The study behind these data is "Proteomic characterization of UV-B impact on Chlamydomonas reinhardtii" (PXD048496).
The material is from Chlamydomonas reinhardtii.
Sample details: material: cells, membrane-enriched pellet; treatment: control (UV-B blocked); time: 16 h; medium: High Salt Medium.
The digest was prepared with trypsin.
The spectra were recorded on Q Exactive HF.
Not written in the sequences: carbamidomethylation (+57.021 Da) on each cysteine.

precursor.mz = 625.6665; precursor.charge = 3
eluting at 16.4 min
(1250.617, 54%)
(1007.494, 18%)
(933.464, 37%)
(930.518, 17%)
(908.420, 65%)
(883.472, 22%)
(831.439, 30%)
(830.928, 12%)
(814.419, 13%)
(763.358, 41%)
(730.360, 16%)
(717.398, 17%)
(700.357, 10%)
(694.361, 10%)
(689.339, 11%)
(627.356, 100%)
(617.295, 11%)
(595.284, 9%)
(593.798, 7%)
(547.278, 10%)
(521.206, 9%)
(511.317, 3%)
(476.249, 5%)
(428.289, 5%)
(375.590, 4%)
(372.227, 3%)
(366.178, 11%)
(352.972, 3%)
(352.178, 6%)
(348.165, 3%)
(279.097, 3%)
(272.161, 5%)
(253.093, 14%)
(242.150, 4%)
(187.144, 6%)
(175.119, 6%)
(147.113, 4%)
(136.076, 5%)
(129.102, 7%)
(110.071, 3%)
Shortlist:
  TLPGHDNPIVNPYKGPR, probability 90%
Modifications: none
Mass error: -1.2 ppm
Share of listed intensity explained: 18%
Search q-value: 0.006
From protein: Uncharacterized protein (CHLRE_12g527550v5, A8J5D4)
Position in protein: 88-104
Observed mass: 1873.978 Da
Peaks accounted for:
H immonium	110.071
Y immonium	136.076
y1	175.119
a2	187.144
y6	717.398
y7-17	814.419
y15^2+	830.928
y7	831.439
y8	930.518